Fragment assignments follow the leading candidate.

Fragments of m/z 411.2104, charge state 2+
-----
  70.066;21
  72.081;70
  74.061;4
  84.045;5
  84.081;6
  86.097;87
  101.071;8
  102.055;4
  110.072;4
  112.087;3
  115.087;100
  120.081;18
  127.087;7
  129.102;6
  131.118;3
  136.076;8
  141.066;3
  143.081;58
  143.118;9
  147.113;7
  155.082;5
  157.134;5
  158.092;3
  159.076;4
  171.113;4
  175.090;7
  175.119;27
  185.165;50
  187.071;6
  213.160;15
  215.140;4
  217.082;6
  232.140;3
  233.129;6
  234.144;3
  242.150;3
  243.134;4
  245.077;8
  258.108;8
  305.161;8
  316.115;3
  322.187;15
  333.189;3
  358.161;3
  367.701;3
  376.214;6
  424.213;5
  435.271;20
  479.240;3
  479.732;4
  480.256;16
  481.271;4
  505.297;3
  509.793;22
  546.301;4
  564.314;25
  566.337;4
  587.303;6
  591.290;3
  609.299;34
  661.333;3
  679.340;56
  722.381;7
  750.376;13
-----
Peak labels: y1 175.119; y2 322.187; y3 435.271; y4 564.314; y5 679.340; y6 750.376; b2 143.081; b3 258.108; y1-17 158.092; y2-17 305.161; y4-18 546.301; y5-18 661.333; a2 115.087; internal-AD-28 159.076; internal-AD 187.071; internal-EL-28 215.140; internal-DE-28 217.082; internal-EL 243.134; internal-DE 245.077; internal-ADE 316.115; internal-DEL 358.161; E-18 immonium 84.045; L/I immonium 86.097; E immonium 102.055; R-17 immonium 112.087; F immonium 120.081
Peptide call: AADELFR
Confidence: secure
PTMs: none
Calculated monoisotopic mass: 820.4079 Da
Precursor mass error: -2.0 ppm
Intensity explained: 57%
Bond coverage: 6 of 6
Order not fixed by the main ion series: none

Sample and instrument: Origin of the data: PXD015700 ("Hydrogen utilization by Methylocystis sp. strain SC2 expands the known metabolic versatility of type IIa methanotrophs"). Sampled organism(s): Methylocystis hydrogenophila. Peptides were produced with trypsin as the protease. Note that the instrument was Q Exactive.